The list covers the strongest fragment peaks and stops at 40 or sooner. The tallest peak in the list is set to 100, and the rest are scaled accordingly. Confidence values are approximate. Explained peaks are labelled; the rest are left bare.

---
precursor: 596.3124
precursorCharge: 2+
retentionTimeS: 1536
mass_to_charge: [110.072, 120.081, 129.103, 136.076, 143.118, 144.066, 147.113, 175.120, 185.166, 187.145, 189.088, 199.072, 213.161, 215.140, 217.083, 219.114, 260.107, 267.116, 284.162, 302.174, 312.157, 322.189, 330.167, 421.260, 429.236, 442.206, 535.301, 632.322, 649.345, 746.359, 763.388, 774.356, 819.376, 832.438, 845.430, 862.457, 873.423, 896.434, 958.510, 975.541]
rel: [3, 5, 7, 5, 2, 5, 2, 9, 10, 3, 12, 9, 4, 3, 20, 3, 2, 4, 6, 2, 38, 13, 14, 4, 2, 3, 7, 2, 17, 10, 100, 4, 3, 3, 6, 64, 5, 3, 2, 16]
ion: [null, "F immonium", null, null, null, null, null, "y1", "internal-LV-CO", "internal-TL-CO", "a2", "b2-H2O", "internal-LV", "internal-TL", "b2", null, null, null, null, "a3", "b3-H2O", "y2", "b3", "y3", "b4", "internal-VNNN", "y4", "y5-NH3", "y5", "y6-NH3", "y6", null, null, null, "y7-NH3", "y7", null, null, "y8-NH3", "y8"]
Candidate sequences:
1) DTLVNNNVFR (confident, 99%)
PTMs: none | Chemical formula: C51H82N16O17 | Calculated mass: 1190.6044 Da | Protein match: Glutamate N-acetyltransferase (argJ, P62065) | Measured neutral mass: 1190.610 Da

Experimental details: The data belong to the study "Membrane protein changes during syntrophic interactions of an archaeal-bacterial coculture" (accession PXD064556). Species listed for the study: Nitratidesulfovibrio vulgaris str. Hildenborough and Methanococcus maripaludis S2. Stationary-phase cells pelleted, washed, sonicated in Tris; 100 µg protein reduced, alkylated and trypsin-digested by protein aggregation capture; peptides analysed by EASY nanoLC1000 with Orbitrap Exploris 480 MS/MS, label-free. The peptides result from digestion with trypsin. Acquired on Orbitrap Exploris 480 with HCD.